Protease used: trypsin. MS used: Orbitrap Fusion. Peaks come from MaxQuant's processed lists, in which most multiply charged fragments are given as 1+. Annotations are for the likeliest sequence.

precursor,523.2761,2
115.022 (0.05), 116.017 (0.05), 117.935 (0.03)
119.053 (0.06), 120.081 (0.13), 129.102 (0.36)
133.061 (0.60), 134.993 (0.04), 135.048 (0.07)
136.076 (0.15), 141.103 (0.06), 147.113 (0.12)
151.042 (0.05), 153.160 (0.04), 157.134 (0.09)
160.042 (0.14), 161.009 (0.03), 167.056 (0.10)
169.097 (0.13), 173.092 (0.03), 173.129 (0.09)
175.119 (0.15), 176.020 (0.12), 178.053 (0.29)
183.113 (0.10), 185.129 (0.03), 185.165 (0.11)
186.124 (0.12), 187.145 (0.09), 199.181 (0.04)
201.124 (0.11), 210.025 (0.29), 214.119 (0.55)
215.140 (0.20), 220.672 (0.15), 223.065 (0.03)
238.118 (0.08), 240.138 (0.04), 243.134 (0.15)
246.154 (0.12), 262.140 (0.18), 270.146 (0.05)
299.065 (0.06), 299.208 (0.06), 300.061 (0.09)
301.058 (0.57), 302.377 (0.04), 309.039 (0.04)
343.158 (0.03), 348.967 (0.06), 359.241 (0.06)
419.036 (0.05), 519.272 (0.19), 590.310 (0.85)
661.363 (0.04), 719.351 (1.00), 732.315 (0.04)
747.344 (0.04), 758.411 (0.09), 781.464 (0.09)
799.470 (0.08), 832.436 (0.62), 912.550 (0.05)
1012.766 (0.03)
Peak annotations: 175.119 (y1); 186.124 (a3); 214.119 (b3); 246.154 (y2); 359.241 (y3); 519.272 (y4); 590.310 (y5); 719.351 (y6); 832.436 (y7)
Proposed sequence: GGVLEAC[Carbamidomethyl]LAR
Conf.: confident, 99%
Chemical formula: C43H76N14O14S | Monoisotopic mass: 1044.5386 Da | Mass error: -0.9 ppm | Explained intensity: 38% | Backbone bonds with an ion: 7 of 9 | Precursor neutral mass: 1044.538 Da | Residues the ladder does not order: G1-V3